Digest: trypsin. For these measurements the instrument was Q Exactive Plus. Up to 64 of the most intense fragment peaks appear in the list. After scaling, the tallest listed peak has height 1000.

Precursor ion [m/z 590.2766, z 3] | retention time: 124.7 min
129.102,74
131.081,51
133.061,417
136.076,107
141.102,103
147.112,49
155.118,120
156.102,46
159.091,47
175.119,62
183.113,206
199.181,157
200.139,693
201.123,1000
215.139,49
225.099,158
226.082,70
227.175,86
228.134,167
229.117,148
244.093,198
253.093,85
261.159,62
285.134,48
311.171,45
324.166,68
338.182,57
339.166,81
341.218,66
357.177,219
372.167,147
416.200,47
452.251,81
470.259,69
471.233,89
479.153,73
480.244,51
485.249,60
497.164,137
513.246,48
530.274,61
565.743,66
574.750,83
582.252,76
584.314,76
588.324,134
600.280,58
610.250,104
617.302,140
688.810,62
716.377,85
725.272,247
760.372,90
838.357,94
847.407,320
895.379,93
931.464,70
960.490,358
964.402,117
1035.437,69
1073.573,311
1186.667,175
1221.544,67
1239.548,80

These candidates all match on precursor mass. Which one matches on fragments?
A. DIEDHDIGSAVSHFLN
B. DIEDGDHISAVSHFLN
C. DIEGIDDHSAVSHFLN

Candidate A. Count of matched b and y ions: 12 for A, 8 for B and 8 for C.

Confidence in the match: 99%
Fragment assignments:
133.061	y(1)
201.123	a(2)
228.134	y(2)-H2O
229.117	b(2)
324.166	internal VSH
372.167	internal SHF
471.233	internal VSHF
485.249	internal SHFL
497.164	internal EDHD
513.246	y(4)-NH3
530.274	y(4)
582.252	a(5)
600.280	y(5)-NH3
610.250	b(5)
617.302	y(5)
688.810	b(13)^2
716.377	y(6)
725.272	b(6)
838.357	b(7)
895.379	b(8)
931.464	y(9)
964.402	b(9)-H2O
1035.437	b(10)-H2O
1221.544	b(12)-H2O
1239.548	b(12)